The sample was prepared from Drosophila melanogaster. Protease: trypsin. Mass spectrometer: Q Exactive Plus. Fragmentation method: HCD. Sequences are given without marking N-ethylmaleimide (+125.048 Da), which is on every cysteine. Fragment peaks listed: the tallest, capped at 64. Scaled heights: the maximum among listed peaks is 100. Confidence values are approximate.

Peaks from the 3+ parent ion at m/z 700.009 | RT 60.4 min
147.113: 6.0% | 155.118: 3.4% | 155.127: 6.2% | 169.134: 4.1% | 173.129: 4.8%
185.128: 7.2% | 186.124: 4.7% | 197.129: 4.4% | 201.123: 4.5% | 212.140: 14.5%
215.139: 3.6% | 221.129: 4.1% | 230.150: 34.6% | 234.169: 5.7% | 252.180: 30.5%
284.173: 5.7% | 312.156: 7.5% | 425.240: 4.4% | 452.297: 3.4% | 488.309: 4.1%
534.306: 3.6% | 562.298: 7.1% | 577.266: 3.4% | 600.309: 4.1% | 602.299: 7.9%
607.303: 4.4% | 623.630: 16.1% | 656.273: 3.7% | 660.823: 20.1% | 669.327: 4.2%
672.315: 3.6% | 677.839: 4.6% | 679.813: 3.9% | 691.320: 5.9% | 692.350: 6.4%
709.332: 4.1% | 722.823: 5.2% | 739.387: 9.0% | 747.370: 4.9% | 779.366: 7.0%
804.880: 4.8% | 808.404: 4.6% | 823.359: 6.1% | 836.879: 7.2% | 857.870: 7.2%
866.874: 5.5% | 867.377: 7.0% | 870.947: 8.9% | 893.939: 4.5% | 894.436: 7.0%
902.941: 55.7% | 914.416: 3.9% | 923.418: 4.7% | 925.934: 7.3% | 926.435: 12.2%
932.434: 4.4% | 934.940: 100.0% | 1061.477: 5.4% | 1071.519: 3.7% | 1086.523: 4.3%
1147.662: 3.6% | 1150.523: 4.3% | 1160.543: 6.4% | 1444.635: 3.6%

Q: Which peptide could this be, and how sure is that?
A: TKPVDLHM[Oxidation]VELM[Oxidation]EMQHK (prob. 0.95); alternatively TKPVDLHM[Oxidation]VELMEM[Oxidation]QHK (prob. 0.05)
The fragments leave the site open.

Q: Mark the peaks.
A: 934.94 is y(15)++, 902.94 is y(15)-CH4SO++, 230.15 is b(2), 623.63 is y(15)+++, 212.14 is b(2)-H2O, 926.44 is y(15)-NH3++, 312.16 is internal PVD, 925.93 is y(15)-H2O++, 836.88 is y(13)++, 562.30 is internal PVDLH, 779.37 is y(12)++, 1160.54 is y(9), 147.11 is y(1), 284.17 is y(2), 1061.48 is y(8), 722.82 is y(11)++, 747.37 is y(12)-CH4SO++, 804.88 is y(13)-CH4SO++, 425.24 is internal PVDL, 932.43 is y(7), 709.33 is internal PVDLHM[Oxidation], 914.42 is y(7)-H2O, 672.32 is y(5), 1444.64 is y(11)